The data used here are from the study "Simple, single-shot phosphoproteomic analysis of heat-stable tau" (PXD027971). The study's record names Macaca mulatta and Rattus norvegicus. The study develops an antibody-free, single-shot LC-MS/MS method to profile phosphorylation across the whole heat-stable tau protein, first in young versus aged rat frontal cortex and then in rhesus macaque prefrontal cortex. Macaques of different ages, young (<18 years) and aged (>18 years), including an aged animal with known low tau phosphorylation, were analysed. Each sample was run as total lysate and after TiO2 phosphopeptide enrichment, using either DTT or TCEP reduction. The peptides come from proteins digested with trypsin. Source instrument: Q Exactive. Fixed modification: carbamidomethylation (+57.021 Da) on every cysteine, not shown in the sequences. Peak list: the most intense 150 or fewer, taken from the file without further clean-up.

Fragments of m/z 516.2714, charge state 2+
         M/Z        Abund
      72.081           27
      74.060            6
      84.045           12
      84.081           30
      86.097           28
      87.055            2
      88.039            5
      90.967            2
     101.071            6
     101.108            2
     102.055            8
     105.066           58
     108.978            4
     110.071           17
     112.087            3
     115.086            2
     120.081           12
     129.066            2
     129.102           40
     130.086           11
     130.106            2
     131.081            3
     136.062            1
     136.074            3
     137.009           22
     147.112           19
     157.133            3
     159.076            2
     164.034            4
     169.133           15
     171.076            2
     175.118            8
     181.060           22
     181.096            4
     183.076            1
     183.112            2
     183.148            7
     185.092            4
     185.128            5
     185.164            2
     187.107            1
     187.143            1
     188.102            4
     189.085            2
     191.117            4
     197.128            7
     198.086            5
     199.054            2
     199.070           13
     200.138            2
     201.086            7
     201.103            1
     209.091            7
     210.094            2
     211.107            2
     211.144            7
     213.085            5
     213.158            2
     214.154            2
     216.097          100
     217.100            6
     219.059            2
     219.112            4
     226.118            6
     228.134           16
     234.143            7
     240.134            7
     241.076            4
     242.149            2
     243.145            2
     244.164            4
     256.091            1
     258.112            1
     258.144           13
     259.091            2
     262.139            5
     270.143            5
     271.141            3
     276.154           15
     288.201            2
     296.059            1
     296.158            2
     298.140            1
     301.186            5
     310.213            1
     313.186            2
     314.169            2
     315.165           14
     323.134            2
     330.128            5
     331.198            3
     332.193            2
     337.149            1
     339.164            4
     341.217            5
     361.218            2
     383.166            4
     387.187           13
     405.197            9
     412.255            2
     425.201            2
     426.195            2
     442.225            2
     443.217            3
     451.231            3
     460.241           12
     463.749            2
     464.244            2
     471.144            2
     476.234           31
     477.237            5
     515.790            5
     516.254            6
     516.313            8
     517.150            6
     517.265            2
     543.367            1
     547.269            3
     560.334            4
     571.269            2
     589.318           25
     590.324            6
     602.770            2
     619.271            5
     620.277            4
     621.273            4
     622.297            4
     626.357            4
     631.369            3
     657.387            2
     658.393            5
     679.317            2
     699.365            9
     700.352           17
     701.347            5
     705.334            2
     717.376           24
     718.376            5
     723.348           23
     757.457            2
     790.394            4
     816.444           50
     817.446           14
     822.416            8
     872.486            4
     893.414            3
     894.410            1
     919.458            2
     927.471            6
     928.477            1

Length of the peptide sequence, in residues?
9 residues long.

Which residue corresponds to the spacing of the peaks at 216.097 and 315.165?
That is a gap of 99.068, so it matches valine (V) (residue mass 99.068).

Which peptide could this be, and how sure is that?
SQVQIAEEK, 99%

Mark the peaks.
imm(V) 72.081
imm(E-H2O) 84.045
imm(K-NH3) 84.081
imm(L/I) 86.097
imm(Q) 101.071
imm(K) 101.108
imm(E) 102.055
y1-H2O+ 129.102
y1-NH3+ 130.086
y1-H2O+ isotope 130.106
y1+ 147.112
internal IA-CO 157.133
internal AE-H2O 183.076
internal IA 185.128
a2+ 188.102
b2-H2O+ 198.086
b2-NH3+ 199.070
internal QV-CO 200.138
internal AE 201.086
internal QI-CO 214.154
b2+ 216.097
b2+ isotope 217.100
internal QV 228.134
internal QI 242.149
y2-H2O+ 258.144
internal EE 259.091
y2+ 276.154
internal IAE-H2O 296.158
b3-NH3+ 298.140
internal QIA 313.186
internal IAE 314.169
b3+ 315.165
internal AEE 330.128
internal VQI 341.217
y3-H2O+ 387.187
y3+ 405.197
internal VQIA 412.255
b4-NH3+ 426.195
internal QIAE 442.225
y8-H2O++ 463.749
y8-NH3++ 464.244
y4+ 476.234
y4+ isotope 477.237
y5+ 589.318
y5+ isotope 590.324
y6-H2O+ 699.365
y6-NH3+ 700.352
y6+ 717.376
y6+ isotope 718.376
y7+ 816.444
y7+ isotope 817.446
y8-NH3+ 927.471
y8-NH3+ isotope 928.477

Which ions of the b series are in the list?
b2 and b3.

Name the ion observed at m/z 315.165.
The ion at m/z 315.165 is b3+, corresponding to the first 3 residues (SQV), charge 1+.